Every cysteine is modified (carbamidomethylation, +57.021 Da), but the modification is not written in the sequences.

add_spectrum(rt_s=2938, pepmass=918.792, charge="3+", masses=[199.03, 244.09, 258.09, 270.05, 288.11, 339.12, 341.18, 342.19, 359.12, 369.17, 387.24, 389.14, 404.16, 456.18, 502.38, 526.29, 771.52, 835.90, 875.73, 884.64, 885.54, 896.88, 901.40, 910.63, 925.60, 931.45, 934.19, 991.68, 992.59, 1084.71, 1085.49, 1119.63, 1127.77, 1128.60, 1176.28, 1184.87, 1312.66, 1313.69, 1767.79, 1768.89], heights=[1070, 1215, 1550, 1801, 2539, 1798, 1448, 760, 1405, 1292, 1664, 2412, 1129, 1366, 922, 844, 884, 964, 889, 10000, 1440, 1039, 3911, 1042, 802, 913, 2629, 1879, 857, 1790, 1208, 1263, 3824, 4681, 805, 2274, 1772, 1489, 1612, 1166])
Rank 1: ESAVLSWDVPENDGGAPVKNYHIEK, probability 90%
PTMs: none
Formula: C122H184N32O41
Monoisotopic mass: 2753.3297 Da
Backbone bonds with an ion: 12 of 24
Protein match: Titin (TTN, Q8WZ42)
Organism: Homo sapiens
Neutral mass: 2753.354 Da
Residues the ladder does not order: E1-A3, L5-W7, N12-D13, G14-A16, P17-V18, K19-Y21, I23-K25
Identified fragments: 199.03 = b2-H2O, 258.09 = y2-H2O, 270.05 = b3-H2O, 288.11 = b3, 359.12 = a4, 369.17 = b4-H2O, 387.24 = b4, 389.14 = y3, 526.29 = y4, 771.52 = y14++, 835.90 = y15++, 884.64 = y16++, 931.45 = y7, 934.19 = y17++, 991.68 = y18++, 1084.71 = y19++ or b10, 1127.77 = y9, 1184.87 = y21++, 1312.66 = y12, 1313.69 = y12 isotope, 1767.79 = y16, 1768.89 = y16 isotope

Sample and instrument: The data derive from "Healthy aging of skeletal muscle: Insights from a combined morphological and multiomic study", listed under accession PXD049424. Sample source (organism): Homo sapiens. The sample: material: skeletal muscle biopsy; clinical group: healthy (no neuromuscular disorder); extract: whole tissue protein lysate, tryptic digest. Protein digestion was performed with trypsin. Mass spectrometer: Orbitrap Fusion Lumos. Fragmentation method: HCD. The fragment scans are low resolution (about ±0.5 m/z).